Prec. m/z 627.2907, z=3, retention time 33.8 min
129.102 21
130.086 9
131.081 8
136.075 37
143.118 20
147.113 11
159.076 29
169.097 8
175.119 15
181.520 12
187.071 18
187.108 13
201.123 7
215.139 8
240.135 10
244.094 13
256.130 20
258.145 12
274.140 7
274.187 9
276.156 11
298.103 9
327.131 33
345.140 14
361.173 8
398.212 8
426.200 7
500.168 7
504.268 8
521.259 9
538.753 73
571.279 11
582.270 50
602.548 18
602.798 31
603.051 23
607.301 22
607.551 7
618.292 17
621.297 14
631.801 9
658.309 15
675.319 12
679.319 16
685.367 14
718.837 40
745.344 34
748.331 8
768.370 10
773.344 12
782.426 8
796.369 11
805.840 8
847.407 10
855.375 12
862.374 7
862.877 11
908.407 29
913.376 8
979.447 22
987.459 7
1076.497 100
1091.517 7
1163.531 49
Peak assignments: y9 (1076.497), y9^2 (538.753), y10^2 (582.270), y10 (1163.531), y13^2 (718.837), immonium Y (136.075), y6 (745.344), b4-18 (327.131), y7 (908.407), a2 (159.076), y8 (979.447), int SPA (256.130), b2 (187.071), y1 (175.119), y5 (658.309), b4 (345.140), parent-18^3 (621.297), int VS (187.108), b3 (244.094), y12^2 (675.319), int GTV (258.145), y4 (571.279), y16^2 (847.407), y14^2 (768.370), int GTV-18 (240.135), y11^2 (631.801), y2 (274.187), int PA (169.097), int SSVS (361.173), int TV (201.123), b5-18 (426.200), int VSS (274.140)
Suggested sequence: DAGTVSSVSPAYSSHC[Carbamidomethyl]VR, probability 99%
Molecular formula: C77H122N24O29S
Precursor error: -1.5 ppm
Share of listed intensity explained: 66%
Bonds covered: 15 of 17
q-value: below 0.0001
Precursor neutral mass: 1878.850 Da
Residues the ladder does not order: D1-A2, H15-C16

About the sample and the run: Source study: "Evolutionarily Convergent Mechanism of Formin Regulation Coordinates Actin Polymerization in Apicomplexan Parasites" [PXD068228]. The sample under study is from Toxoplasma gondii ME49. Sample details: strain: ME49; extract: in-gel tryptic digest. Protease: trypsin. Acquisition instrument: Orbitrap Eclipse.